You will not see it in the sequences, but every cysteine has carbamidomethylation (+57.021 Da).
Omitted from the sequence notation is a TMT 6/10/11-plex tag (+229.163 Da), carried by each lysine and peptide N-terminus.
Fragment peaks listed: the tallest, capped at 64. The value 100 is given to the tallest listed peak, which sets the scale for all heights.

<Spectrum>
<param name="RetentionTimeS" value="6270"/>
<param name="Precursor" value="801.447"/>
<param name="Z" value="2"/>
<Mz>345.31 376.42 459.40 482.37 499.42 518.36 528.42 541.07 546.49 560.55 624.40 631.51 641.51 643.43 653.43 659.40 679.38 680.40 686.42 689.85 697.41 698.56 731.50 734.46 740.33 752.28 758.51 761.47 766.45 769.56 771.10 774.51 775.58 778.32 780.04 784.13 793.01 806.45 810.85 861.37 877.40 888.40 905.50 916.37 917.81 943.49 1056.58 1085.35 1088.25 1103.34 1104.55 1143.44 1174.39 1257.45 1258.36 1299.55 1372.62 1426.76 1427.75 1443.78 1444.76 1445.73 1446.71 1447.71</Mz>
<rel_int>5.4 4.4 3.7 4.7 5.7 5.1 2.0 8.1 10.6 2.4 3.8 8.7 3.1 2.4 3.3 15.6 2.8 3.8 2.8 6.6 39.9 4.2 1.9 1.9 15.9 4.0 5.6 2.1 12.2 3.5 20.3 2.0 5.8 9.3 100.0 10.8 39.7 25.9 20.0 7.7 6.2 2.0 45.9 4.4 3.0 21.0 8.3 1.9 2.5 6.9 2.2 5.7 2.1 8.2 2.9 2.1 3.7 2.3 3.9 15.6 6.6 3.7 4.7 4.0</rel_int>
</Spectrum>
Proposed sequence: DNSLFVPTPVQR
Match probability: 0.99
Lower-ranked matches: none
Calculated monoisotopic mass: 1600.8776 Da; Protein match: Phytanoyl-CoA dioxygenase domain-containing protein 1 (PHYHD1, Q5SRE7); Order taken from the database: N2-S3, P7-T8, P9-Q11
Peak labels: b1 = 345.31, y4-NH3 = 482.37, y4 = 499.42, a3 = 518.36, a4 = 631.51, b4 = 659.40, y6-H2O = 679.38, y6-NH3 = 680.40, y6 = 697.41, y6 isotope = 698.56, a5 or y7-H2O = 778.32, b5 = 806.45, b6-NH3 = 888.40, b6 = 905.50, y8 = 943.49, y9 = 1056.58, b11 = 1427.75

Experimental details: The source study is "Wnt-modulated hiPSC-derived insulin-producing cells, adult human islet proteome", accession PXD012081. Organism(s): Homo sapiens. The proteins underwent trypsin digestion. Mass spectrometer: Orbitrap Fusion. Fragmentation method: CID. Fragment masses are of low resolution, good to about 0.5 m/z.